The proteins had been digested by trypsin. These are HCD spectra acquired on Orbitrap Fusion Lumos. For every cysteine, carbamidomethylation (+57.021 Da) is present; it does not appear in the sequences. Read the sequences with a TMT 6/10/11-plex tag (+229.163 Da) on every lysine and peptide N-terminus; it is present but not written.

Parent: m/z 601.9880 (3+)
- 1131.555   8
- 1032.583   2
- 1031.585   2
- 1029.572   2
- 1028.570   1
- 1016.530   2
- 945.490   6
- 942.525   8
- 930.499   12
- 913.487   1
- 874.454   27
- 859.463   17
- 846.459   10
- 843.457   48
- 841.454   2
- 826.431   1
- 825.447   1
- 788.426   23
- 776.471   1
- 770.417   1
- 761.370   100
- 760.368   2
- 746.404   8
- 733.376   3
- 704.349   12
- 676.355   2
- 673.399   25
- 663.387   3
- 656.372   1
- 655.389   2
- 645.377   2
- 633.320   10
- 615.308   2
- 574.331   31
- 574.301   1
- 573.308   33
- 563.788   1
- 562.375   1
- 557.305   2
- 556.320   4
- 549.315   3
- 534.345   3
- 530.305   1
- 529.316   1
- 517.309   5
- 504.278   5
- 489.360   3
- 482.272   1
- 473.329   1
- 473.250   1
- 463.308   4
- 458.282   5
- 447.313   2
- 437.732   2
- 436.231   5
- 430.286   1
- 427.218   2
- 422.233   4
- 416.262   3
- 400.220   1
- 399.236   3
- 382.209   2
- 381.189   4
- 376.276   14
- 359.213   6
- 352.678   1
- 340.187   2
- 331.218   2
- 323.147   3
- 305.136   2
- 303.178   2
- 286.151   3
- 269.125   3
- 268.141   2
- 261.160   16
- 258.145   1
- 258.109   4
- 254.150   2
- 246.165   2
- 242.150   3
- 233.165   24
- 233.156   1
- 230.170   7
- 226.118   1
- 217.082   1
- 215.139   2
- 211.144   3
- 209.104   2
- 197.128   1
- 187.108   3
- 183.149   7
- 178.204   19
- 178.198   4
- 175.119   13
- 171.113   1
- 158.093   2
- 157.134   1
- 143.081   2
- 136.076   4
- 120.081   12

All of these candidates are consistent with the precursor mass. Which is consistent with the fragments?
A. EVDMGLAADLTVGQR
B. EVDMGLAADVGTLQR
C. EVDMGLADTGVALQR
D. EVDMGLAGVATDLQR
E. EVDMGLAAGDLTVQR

B
b and y ions with a match: 15 for A, 18 for B, 12 for C, 12 for D and 13 for E.

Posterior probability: 99%
Ion assignments: 761.370 = b5; 573.308 = b3; 574.331 = y5; 874.454 = b6; 673.399 = y6; 788.426 = y7; 859.463 = y8; 175.119 = y1; 704.349 = b4; 930.499 = y9; 846.459 = a6; 1131.555 = b9; 230.170 = tag ion; 945.490 = b7; 359.213 = b1; 458.282 = b2; 517.309 = y4; 258.109 = internal-AAD; 556.320 = y5-H2O; 733.376 = a5; 286.151 = y2-NH3; 416.262 = y3; 242.150 = internal-LQ; 399.236 = y3-NH3; 303.178 = y2; 676.355 = a4; 841.454 = y8-H2O; 158.093 = y1-NH3; 143.081 = internal-AA; 331.218 = a1; 655.389 = y6-H2O; 557.305 = y5-NH3; 215.139 = internal-TL; 1016.530 = b8; 430.286 = a2; 400.220 = internal-GTLQ; 770.417 = y7-H2O; 197.128 = internal-TL-H2O; 171.113 = internal-GL; 656.372 = y6-NH3; 258.145 = internal-VGT